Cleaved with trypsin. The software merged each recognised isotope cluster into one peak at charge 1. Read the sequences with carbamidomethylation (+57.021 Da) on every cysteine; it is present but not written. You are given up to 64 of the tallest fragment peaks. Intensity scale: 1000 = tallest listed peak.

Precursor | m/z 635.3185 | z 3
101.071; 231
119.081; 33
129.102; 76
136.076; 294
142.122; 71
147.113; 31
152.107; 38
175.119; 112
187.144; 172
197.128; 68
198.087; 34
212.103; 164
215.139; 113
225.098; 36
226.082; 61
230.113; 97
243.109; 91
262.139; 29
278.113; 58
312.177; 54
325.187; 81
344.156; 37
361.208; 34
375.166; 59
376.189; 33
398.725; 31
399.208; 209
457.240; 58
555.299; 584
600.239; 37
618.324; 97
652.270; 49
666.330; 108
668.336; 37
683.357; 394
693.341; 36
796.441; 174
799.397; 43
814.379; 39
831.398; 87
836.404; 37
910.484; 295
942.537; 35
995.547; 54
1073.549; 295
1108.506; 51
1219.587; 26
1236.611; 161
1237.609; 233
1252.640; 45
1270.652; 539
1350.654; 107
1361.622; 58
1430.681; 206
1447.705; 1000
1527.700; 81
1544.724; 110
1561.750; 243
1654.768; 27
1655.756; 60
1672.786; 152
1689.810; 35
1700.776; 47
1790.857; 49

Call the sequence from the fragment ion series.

The 3+ precursor ion, m/z 635.3185, has neutral mass 1902.934 Da.

y series from the C-terminal end, starting value H2O + H+ (19.018):
y1 175.119: +156.101 = R
y2 312.177: +137.058 = H
y3 399.208: +87.031 = S
y ion 555.299: +156.091 = perhaps R, or G + V (order unknown)
y ion 683.357: +128.058 = Q
y ion 796.441: +113.084 = L/I
y ion 910.484: +114.043 = N
y ion 1073.549: +163.065 = Y
y ion 1236.611: +163.062 = Y
y ion 1350.654: +114.043 = N
y ion 1447.705: +97.051 = P
y ion 1561.750: +114.045 = N
y ion 1689.810: +128.060 = Q
y ion 1790.857: +101.047 = T
Last y -> MH+ (whole peptide): 113.08 = L/I

b fragments, read from the N-terminus, starting with one proton (1.007):
b2 215.139: +214.132 = perhaps L/I + T (order unknown)
b4 457.240: +242.101 = perhaps N + Q (order unknown)
b6 668.336: +211.096 = perhaps N + P (order unknown)
b7 831.398: +163.062 = Y
b9 1108.506: +277.108 = perhaps N + Y (order unknown)

Combined: LTQNPNYYNLQ(156.091 Da)SHR. These steps give only the mass of each gap. Each L may be isoleucine.

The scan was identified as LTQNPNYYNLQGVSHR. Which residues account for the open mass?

156.091 = GV (calculated 156.090)
Whole peptide: calculated 1902.934 Da, measured 1902.934.

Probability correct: 0.99
Ions assigned: immonium Q 101.071; immonium Y 136.076; y(1) 175.119; a(2) 187.144; b(2)-H2O 197.128; internal NP 212.103; b(2) 215.139; internal SH 225.098; internal TQ 230.113; internal QN 243.109; internal NY 278.113; y(2) 312.177; b(3)-H2O 325.187; internal TQN 344.156; internal PNY 375.166; y(7)^2+ 398.725; y(3) 399.208; b(4) 457.240; y(5) 555.299; internal PNYYN 652.270; y(6)-NH3 666.330; b(6) 668.336; y(6) 683.357; y(7) 796.441; b(7)-NH3 814.379; b(7) 831.398; y(14)-H2O^2+ 836.404; y(8) 910.484; y(9) 1073.549; b(9) 1108.506; y(10)-NH3 1219.587; y(10) 1236.611; y(10) isotope 1237.609; y(11) 1350.654; y(12)-NH3 1430.681; y(12) 1447.705; y(13)-NH3 1544.724; y(13) 1561.750; y(14)-NH3 1672.786; y(14) 1689.810; y(15) 1790.857